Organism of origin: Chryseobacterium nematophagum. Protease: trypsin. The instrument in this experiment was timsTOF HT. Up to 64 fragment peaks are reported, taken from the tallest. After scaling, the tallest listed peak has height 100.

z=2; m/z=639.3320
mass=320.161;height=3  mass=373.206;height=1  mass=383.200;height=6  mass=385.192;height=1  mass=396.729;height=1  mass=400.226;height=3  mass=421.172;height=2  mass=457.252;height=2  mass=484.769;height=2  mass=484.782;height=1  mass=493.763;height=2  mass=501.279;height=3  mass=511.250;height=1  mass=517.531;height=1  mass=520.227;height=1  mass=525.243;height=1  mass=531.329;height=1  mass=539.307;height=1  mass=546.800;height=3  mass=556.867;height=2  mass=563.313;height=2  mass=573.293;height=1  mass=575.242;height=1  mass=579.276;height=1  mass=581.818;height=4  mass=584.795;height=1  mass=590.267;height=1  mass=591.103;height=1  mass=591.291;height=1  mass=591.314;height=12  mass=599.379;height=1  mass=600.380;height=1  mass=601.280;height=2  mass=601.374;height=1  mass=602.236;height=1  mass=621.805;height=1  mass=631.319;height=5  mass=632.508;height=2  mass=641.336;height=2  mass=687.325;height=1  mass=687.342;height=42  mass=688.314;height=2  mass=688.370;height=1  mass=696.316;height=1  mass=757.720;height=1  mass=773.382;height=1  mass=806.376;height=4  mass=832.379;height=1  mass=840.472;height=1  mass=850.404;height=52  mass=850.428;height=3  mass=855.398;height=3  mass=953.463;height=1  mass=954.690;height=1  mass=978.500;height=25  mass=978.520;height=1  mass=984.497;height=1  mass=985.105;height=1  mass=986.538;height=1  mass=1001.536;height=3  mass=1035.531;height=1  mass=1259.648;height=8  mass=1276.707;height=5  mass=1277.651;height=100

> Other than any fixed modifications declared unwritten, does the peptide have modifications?
No modification to report.

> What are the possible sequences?
1. DALKYGETPQR 0.99

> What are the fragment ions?
  1277.651 parent+
  850.404 y7+
  687.342 y6+
  978.500 y8+
  591.314 b5+
  383.200 y3-NH3+
  581.818 y10++
  501.279 y4+
  400.226 y3+

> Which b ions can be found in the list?
b5.

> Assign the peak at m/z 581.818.
That's y10++ at m/z 581.818, in other words the last 10 residues (ALKYGETPQR), charge 2+.

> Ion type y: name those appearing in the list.
y3, y4, y6, y7, y8 and y10.

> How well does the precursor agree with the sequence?
The error is +6.5 ppm, given a calculated m/z of 639.3279.